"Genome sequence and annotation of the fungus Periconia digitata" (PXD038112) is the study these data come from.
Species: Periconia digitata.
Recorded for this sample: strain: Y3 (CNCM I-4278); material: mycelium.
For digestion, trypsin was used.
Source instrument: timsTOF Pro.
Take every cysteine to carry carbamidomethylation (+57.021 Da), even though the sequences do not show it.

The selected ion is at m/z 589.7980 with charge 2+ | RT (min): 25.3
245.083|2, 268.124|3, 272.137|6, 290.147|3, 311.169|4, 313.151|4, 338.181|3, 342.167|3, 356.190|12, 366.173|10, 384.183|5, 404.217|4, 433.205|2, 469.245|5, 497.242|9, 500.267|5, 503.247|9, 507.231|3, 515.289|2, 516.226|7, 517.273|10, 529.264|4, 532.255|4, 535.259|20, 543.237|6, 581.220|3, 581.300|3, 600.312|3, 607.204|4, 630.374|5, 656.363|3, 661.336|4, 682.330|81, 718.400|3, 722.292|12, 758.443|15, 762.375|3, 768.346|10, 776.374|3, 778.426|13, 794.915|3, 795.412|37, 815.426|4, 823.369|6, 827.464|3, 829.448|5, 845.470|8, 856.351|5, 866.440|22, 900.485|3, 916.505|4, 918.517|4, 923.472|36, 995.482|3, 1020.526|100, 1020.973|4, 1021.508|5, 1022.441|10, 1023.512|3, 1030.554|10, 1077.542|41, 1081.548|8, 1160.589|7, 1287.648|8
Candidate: TGPGAIFMQTR
Certainty: 99%
Next best: none found
Elemental formula: C51H83N15O15S; Theoretical neutral mass: 1177.5914 Da; Precursor error: -8.4 ppm; Matched intensity: 58%; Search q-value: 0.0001; Neutral mass: 1177.581 Da; Residues whose order the peaks leave open: Q9-R11
Labelled peaks: b4 313.151; a5 356.190; b5-H2O 366.173; b5 384.183; y3 404.217; y4 535.259; p-NH3++ 581.300; y5 682.330; y6 795.412; y7 866.440; y8 923.472; y9 1020.526; y10 1077.542